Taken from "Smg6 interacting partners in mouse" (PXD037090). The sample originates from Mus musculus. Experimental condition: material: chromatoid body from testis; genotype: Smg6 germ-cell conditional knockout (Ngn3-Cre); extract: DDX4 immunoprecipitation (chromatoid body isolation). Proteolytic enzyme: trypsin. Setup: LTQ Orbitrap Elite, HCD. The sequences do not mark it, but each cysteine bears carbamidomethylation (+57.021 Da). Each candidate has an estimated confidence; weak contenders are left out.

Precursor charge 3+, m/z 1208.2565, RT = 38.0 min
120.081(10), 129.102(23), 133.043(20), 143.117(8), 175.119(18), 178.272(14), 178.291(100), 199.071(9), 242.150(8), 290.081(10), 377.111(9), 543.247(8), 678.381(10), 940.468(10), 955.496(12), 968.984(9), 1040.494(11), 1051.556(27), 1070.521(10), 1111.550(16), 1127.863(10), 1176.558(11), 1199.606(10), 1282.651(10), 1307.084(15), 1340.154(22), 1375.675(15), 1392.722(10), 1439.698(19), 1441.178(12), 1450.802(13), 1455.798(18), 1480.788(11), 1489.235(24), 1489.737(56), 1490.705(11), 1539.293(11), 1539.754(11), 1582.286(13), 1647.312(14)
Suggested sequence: GLCESVVEADLVEALEKFGTICYVMMMPFKR (60%); another sequence or form (40%)
Precursor neutral mass: 3621.748 Da
Peak labels:
175.12  y(1)
1111.55  y(18)++
1439.70  y(24)++
1489.24  y(25)++
1582.29  y(27)++
143.12  a(2)
120.08  imm(F)
133.04  imm(C(cam))
1489.74  y(25)++ 13C